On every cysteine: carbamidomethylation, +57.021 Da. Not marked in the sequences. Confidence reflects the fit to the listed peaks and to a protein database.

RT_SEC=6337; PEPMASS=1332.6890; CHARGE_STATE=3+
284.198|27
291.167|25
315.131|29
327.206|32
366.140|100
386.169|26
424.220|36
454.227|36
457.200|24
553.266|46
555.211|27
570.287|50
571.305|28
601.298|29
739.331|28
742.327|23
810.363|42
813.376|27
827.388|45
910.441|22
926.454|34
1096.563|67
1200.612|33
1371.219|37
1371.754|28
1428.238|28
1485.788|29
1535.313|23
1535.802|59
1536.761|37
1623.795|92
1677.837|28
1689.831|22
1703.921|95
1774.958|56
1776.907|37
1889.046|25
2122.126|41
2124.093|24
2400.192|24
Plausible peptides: {"AIAANEADAVTLDAGLVYDAYLAPNNLK[Trimethyl]PVVAEFYGSK": "35%"}
Peak annotations: y3 at 291.167, int(ANE) at 315.131, b4 at 327.206, int(AANE) at 386.169, b5-NH3 at 424.220, y4 at 454.227, b6-NH3 at 553.266, b6 at 570.287, y5 at 601.298, b8-NH3 at 739.331, b9-NH3 at 810.363, b9 at 827.388, b10 at 926.454, y10 at 1096.563, y25++ at 1371.219, y28++ at 1535.802, y17 at 1889.046

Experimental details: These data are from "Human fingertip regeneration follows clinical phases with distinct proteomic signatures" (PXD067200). Sample: Homo sapiens. The sample: material: wound fluid; clinical group: fingertip amputation wound; treatment: silicone finger cap. Digestion enzyme: trypsin. Data acquired on Q Exactive HF.